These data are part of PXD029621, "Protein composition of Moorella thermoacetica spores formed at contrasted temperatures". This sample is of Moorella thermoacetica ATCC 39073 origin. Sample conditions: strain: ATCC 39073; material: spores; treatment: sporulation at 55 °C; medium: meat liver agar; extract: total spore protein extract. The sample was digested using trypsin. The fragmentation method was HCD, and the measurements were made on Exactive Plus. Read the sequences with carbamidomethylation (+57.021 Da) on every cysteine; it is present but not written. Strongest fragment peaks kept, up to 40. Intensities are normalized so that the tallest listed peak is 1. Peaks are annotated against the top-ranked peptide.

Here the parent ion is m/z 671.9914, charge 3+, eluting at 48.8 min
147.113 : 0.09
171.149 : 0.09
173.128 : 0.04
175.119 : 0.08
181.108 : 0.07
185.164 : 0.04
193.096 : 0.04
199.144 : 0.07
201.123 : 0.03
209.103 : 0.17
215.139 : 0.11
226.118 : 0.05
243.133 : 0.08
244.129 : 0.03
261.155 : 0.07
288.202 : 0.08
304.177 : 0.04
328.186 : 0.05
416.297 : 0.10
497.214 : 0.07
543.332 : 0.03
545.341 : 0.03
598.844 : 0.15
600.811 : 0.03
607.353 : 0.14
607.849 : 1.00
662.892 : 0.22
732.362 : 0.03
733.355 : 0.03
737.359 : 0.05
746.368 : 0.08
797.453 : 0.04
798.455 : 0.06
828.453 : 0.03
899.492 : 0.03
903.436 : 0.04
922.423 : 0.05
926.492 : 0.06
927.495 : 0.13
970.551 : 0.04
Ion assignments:
ion	m/z
y1	147.11
y2	261.16
y15++	903.44
b2	209.10
b4++	226.12
b13++	746.37
y2-NH3	244.13
b3-H2O	304.18
b13-H2O++	737.36
a2	181.11
Likeliest peptide: HAIELAWDRGNVEMMNK (prob. 90%)
Formula: C86H136N26O26S2; Explained intensity: 19%; Bonds covered: 5 of 16; Measured neutral mass: 2012.952 Da; Order taken from the database: H1-A2, I3-E4, L5-E13